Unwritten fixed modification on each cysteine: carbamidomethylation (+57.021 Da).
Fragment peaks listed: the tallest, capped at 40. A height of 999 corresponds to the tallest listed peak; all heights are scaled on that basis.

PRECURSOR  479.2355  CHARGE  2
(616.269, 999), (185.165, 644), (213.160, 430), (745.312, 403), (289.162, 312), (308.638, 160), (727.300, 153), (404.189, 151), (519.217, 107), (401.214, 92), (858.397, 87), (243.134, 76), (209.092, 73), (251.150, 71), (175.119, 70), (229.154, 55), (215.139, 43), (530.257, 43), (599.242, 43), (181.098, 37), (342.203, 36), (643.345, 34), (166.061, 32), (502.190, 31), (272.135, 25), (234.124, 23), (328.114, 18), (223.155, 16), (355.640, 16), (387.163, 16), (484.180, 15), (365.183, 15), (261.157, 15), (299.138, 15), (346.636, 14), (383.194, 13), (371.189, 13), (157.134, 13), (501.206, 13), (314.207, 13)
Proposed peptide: VLEPDDNR
Confidence in the match: firm, 99%
Other candidates: -
Calculated monoisotopic mass: 956.4563 Da | Precursor mass error: +0.1 ppm | Matched intensity: 86% | Bonds covered: 7 of 7 | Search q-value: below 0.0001 | Protein: O-methyltransferase (omt, O67476) | Taxon: Aquifex aeolicus
Assigned peaks: y1 (175.119), a2 (185.165), b2 (213.160), internal LE-CO (215.139), internal LE (243.134), y2-NH3 (272.135), y2 (289.162), y5²⁺ (308.638), a3 (314.207), internal PDD (328.114), b3 (342.203), y3-NH3 (387.163), y3 (404.189), y4-H2O (501.206), y4-NH3 (502.190), y4 (519.217), y5-NH3 (599.242), y5 (616.269), y6-H2O (727.300), y6 (745.312), y7 (858.397)

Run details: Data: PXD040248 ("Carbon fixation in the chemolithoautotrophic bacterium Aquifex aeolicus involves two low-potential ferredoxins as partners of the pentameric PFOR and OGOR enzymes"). Taxon: Aquifex aeolicus. Digestion was done with trypsin. The mass spectrometer used was Q Exactive, with HCD as the fragmentation method.